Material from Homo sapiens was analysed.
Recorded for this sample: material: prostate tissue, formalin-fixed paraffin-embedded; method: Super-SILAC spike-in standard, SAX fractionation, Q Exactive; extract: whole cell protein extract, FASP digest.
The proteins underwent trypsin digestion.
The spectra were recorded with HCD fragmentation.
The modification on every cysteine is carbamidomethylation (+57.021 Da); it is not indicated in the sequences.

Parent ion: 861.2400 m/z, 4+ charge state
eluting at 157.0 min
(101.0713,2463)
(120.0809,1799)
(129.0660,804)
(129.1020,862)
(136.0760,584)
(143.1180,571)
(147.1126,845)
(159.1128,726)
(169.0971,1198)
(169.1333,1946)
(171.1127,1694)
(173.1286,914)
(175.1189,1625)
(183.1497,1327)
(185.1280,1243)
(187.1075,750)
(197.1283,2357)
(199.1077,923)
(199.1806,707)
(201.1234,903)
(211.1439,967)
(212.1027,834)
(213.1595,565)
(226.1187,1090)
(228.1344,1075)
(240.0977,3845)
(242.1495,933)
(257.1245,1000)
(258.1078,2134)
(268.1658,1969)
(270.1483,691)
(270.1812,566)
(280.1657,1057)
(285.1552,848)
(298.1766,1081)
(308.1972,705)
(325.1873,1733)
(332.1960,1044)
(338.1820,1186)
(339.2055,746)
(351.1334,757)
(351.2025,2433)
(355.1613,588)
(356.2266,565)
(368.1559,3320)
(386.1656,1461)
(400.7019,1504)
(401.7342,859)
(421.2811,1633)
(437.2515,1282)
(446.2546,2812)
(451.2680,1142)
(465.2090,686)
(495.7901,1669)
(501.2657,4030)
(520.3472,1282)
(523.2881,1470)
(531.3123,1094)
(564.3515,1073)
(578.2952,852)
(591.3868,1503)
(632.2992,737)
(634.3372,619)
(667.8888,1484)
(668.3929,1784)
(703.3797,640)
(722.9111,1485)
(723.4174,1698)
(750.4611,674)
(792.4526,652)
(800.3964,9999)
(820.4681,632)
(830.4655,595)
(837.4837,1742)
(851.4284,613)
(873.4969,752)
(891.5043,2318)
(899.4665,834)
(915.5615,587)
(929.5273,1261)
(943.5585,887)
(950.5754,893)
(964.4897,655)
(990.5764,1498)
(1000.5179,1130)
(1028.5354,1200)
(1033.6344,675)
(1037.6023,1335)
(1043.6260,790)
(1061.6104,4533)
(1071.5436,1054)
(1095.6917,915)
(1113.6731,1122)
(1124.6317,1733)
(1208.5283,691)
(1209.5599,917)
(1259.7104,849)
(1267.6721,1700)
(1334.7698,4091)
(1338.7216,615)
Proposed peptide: EPVRAPAVAVAPTPVQPPIIVAPVATVPAMPQEK selected as M+1
Estimated confidence: fairly high, 90%
Elemental formula: C158H262N40O43S | Calculated mass: 3439.9265 Da | Intensity explained: 45% | Source protein: Ribosome-binding protein 1 (RRBP1, Q9P2E9) | Residues: 98-131 | Measured neutral mass: 3440.931 Da (M+1 peak)
Peak annotations: y1 at 147.11 | y4 at 501.27 | y7 at 800.40 | y7++ at 400.70 | y8 at 899.47 | y9 at 1000.52 | y10 at 1071.54 | y12 at 1267.67 | y12++ at 634.34 | y13 at 1338.72 | y18++ at 929.53 | b8 at 820.47 | b9 at 891.50 | b9++ at 446.25 | b10 at 990.58 | b10++ at 495.79 | b11 at 1061.61 | b11++ at 531.31 | b13 at 1259.71 | b16++ at 792.45 | y1-H2O at 129.10 | b8-H2O++ at 401.73 | b9-H2O at 873.50 | b9-H2O++ at 437.25 | a2 at 199.11 | a3 at 298.18 | internal-AVA at 242.15 | internal-PAV at 268.17 | internal-VAV at 270.18 | internal-PPI at 308.20 | internal-PVQ at 325.19 | internal-APAV at 339.21 | internal-PQE at 355.16 | internal-PPII at 421.28 | internal-PPIIV at 520.35 | internal-PTPVQ at 523.29 | internal-PPIIVA at 591.39 | Imm-Q at 101.07